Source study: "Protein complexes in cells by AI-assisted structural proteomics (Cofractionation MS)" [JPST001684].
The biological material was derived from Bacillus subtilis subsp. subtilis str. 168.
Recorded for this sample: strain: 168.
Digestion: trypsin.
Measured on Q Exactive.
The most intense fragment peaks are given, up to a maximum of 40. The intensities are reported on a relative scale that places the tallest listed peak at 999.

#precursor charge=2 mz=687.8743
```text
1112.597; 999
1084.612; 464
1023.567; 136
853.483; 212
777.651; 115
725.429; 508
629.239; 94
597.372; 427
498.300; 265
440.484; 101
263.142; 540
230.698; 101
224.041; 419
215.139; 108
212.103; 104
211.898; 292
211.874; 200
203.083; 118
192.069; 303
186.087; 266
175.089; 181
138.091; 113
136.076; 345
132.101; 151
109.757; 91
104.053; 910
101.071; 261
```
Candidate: RLVEVQQTSAML (confidence 99%)
Error: +0.3 ppm
Explained intensity: 58%
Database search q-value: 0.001
Species: Bacillus subtilis
Specificity: one end was not made by the enzyme
Stretches of unproven order: R1-E4, T8-A10
Fragment matches: 132.101 -> y(1), 263.142 -> y(2), 498.300 -> b(4), 597.372 -> b(5), 725.429 -> b(6), 853.483 -> b(7), 1112.597 -> b(10), 175.089 -> int AM-CO, 203.083 -> int AM, 101.071 -> Q immonium, 104.053 -> M immonium